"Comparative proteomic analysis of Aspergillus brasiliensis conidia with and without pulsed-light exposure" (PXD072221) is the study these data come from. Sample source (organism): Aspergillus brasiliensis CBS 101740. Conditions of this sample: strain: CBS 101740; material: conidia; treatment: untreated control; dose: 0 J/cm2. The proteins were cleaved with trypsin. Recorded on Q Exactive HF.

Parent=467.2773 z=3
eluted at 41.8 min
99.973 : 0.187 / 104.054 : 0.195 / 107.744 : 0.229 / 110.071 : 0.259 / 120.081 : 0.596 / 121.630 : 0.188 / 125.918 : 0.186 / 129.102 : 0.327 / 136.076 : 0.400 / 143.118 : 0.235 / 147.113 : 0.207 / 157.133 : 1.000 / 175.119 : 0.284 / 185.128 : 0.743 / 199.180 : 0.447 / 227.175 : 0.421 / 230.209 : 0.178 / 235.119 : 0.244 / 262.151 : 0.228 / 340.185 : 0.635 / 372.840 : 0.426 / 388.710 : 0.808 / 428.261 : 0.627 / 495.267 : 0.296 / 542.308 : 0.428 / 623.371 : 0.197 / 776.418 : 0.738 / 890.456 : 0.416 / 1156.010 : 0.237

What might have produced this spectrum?
ALLLVNPHNPVGR - 0.99

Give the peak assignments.
157.133	a(2)
388.710	y(7)(2+)
185.128	b(2)
776.418	y(7)
340.185	y(6)(2+)
428.261	y(4)
199.180	internal-LL-CO
542.308	y(5)
227.175	internal-LL
890.456	y(8)
495.267	y(9)(2+)
175.119	y(1)
110.071	immonium H
235.119	internal-PH

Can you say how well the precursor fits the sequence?
The m/z calculates to 467.2771, so the error is +0.4 ppm.

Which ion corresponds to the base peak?
The ion observed at m/z 157.133 is a(2). It represents the first 2 residues (AL), charge 1+, minus CO.

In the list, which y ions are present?
y1, y4, y5, y6, y7, y8 and y9.

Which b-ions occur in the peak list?
b2.